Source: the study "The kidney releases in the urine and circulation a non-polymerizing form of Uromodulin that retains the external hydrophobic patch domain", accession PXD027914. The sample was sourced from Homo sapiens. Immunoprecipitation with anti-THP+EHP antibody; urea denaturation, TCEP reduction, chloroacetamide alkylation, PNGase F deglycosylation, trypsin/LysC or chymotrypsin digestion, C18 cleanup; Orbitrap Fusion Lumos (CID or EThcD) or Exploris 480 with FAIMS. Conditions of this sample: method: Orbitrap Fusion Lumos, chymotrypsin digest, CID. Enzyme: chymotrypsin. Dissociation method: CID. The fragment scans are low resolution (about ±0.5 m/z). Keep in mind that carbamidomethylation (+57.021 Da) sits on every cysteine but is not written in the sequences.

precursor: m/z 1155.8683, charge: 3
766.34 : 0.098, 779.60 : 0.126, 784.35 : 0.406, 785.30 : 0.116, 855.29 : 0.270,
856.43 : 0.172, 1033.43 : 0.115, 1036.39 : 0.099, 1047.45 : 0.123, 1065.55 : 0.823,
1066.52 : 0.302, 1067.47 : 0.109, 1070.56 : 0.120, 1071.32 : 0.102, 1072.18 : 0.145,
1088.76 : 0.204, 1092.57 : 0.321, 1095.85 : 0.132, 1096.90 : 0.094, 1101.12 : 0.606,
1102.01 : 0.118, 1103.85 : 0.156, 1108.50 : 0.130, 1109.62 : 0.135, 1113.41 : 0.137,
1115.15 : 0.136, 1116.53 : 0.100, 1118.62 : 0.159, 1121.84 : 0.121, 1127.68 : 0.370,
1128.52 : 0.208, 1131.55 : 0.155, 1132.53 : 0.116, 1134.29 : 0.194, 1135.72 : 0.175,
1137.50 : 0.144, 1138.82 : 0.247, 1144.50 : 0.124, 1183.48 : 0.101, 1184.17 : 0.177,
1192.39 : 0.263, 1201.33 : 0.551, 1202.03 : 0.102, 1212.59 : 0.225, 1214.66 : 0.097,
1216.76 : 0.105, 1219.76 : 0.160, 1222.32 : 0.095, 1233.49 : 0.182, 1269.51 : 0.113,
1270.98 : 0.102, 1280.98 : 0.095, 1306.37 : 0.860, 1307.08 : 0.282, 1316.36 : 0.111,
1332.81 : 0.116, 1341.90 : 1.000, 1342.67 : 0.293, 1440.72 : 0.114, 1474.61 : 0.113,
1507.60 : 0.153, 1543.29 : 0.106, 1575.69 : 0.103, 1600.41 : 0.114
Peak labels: y7 (784.35); y8 (855.29); y10 (1065.55); y11 (1212.59); b13 (1474.61); b14 (1575.69); b21^2 (1127.68); b22^2 (1201.33); b24^2 (1306.37); b25^2 (1341.90); b28^2 (1507.60); b30^2 (1600.41); y7-H2O (766.34); b10-H2O (1108.50); y7 M+1 (785.30); y8 M+1 (856.43); y10 M+1 (1066.52)
What it could be: {"FDKN[Deamidated]VSMSSECSTTPSPGIQVFPIAPSFADTF": "more likely than not, 70%"}